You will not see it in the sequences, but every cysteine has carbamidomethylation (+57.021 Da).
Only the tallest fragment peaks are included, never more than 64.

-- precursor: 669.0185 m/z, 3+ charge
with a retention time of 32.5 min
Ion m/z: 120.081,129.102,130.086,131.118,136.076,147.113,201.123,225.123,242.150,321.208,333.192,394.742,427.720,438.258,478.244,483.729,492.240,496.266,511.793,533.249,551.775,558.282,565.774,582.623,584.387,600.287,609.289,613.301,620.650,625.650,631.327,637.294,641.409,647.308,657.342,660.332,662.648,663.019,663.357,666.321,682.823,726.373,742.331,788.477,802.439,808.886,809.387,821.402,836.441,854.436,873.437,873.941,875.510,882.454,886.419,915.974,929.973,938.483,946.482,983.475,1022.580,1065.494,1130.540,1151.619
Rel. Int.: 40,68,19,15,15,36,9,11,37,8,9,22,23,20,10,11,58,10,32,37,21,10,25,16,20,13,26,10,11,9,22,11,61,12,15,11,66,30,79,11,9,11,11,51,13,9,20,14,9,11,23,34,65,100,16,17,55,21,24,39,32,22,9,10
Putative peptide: LQCRPAQEFSFGPRALK, 0.99
PTMs: only the fixed ones | Chemical formula: C89H141N27O24S | Calculated monoisotopic mass: 2004.0363 Da | Mass error: -1.3 ppm | Bonds covered: 13 of 16 | Measured neutral mass: 2004.034 Da | Order taken from the database: P5-A6, P13-A15
Fragment ions:
- 147.11: y(1)
- 584.39: y(5)
- 641.41: y(6)
- 321.21: y(6)^2
- 788.48: y(7)
- 394.74: y(7)^2
- 875.51: y(8)
- 438.26: y(8)^2
- 1022.58: y(9)
- 511.79: y(9)^2
- 1151.62: y(10)
- 802.44: y(14)^2
- 882.45: y(15)^2
- 946.48: y(16)^2
- 631.33: y(16)^3
- 242.15: b(2)
- 558.28: b(4)
- 726.37: b(6)
- 854.44: b(7)
- 427.72: b(7)^2
- 983.48: b(8)
- 492.24: b(8)^2
- 1130.54: b(9)
- 565.77: b(9)^2
- 609.29: b(10)^2
- 682.82: b(11)^2
- 873.44: b(15)^2
- 929.97: b(16)^2
- 129.10: y(1)-H2O
- 130.09: y(1)-NH3
- 873.94: y(15)-NH3^2
- 225.12: b(2)-NH3
- 483.73: b(8)-NH3^2
- 600.29: b(10)-H2O^2
- 663.02: parent-H2O^3
- 120.08: immonium F

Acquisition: The sample: run type: standard. Peptides were fragmented with HCD. The peptides are synthetic standards.